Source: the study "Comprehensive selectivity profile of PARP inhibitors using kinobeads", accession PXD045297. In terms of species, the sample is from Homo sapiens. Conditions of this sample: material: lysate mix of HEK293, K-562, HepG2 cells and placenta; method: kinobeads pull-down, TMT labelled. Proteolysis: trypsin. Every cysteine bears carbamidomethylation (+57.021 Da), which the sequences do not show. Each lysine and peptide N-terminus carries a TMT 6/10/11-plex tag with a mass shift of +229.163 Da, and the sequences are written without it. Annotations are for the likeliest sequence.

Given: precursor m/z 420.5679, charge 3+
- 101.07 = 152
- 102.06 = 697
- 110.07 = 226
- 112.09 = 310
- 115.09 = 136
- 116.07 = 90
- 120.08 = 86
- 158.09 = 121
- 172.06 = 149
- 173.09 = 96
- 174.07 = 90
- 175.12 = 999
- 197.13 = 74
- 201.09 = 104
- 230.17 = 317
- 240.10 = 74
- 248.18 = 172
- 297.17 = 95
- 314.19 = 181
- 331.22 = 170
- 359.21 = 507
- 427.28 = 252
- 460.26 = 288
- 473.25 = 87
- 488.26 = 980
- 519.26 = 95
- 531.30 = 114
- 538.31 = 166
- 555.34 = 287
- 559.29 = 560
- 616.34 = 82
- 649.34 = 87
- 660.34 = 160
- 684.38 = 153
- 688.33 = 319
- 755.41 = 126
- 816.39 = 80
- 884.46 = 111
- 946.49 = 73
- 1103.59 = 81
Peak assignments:
* 101.07 = Imm-Q
* 102.06 = Imm-E
* 112.09 = Imm-R-17
* 158.09 = y1-17
* 173.09 = int EA-28
* 175.12 = y1
* 201.09 = int EA
* 230.17 = intact tag
* 314.19 = y2-17
* 331.22 = y2
* 359.21 = b1
* 427.28 = y3-17
* 460.26 = a2
* 488.26 = b2
* 531.30 = a3
* 555.34 = y4-17
* 559.29 = b3
* 660.34 = a4
* 684.38 = y5-17
* 688.33 = b4
* 755.41 = y6-17
* 816.39 = b5
* 884.46 = y7-17
Rank 1: EEAEQLRR [99%]
Theoretical neutral mass: 1258.6833 Da | Precursor error: -1.1 ppm | Cleavages seen: 7 of 7 | From protein: Inner centromere protein (INCENP, Q9NQS7) | Observed mass: 1258.682 Da | Residues the ladder does not order: none